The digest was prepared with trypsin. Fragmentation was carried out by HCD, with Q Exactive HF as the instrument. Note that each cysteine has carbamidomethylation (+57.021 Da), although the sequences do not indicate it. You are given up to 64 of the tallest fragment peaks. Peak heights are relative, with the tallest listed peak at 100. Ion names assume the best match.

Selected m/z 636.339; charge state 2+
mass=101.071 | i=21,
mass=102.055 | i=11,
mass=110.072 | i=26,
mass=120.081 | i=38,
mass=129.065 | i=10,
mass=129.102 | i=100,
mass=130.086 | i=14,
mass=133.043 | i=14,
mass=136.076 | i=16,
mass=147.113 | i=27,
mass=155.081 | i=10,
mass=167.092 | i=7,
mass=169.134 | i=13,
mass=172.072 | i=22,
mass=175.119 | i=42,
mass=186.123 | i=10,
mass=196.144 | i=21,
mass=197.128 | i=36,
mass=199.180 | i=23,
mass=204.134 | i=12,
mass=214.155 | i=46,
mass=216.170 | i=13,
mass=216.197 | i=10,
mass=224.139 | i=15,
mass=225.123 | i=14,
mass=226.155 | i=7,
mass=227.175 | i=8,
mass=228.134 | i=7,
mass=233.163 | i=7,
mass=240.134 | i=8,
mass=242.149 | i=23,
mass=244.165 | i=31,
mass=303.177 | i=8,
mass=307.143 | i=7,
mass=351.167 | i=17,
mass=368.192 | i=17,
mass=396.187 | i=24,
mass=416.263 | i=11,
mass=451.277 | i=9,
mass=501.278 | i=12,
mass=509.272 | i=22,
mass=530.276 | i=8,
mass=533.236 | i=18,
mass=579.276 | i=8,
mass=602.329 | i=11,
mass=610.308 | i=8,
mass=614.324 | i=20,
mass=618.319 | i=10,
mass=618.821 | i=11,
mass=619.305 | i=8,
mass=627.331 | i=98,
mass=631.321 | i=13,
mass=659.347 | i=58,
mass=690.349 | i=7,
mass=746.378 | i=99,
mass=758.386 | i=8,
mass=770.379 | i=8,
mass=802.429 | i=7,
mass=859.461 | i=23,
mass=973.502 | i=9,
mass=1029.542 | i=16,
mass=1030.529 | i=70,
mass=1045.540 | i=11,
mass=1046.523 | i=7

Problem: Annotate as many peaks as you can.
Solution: 175.12: y_1 +R, 303.18: y_2 +Q, 416.26: y_3 +L, 602.33: y_5 +GE, 659.35: y_6 +G, 746.38: y_7 +S, 859.46: y_8 +L, 973.50: y_9 +N, 1030.53: y_10 +G, 242.15: b_2 +QL, 224.14: b_2-H2O, 225.12: b_2-NH3, 396.19: b_4-NH3, 509.27: b_5-NH3, 101.07: a_1, 214.16: a_2, 627.33: prec-H2O^2, 172.07: int GN, 228.13: int NL, 102.06: imm E

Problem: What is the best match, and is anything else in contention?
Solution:
#1 QLGNLSGGELQR 99%

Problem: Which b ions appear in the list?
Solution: b2.

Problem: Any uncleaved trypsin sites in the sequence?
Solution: The peptide contains none.

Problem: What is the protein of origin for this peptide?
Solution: RNase L inhibitor (QR46_1791, A0A132NVX7), residues 224 to 235.

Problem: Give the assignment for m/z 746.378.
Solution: m/z 746.378 is due to y_7, that is, the last 7 residues (SGGELQR), charge 1+.